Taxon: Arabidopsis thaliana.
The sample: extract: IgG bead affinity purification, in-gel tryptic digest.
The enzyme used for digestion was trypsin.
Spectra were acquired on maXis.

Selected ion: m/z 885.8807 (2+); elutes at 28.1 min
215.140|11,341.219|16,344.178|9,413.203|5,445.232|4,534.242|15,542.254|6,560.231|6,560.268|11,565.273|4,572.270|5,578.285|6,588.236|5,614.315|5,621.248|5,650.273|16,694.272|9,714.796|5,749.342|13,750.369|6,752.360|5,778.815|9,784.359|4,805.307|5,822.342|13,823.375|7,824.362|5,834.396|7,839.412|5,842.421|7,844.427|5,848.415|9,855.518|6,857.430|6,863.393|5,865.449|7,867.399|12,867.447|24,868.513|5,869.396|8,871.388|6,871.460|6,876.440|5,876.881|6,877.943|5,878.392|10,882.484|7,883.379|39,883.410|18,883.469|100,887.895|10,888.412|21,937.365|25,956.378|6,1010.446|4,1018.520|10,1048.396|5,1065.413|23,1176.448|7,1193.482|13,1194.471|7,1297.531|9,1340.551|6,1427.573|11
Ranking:
#1 TLESFQQDQC[Carbamidomethyl]C[Carbamidomethyl]QAR [99%]
Theoretical neutral mass: 1769.7461 Da | Mass error: +0.4 ppm | Share of listed intensity explained: 30% | Precursor neutral mass: 1769.747 Da
Interpreted peaks:
- b2, 215.140
- b3, 344.178
- b4-H2O, 413.203
- y4, 534.242
- b5-H2O, 560.268
- b5, 578.285
- y9-H2O++, 588.236
- y5, 694.272
- y12++, 778.815
- y6-NH3, 805.307
- y6, 822.342
- b7, 834.396
- parent-H2O++, 876.881
- y7, 937.365
- y8-NH3, 1048.396
- y8, 1065.413
- y9-NH3, 1176.448
- y9, 1193.482
- y10, 1340.551
- y11, 1427.573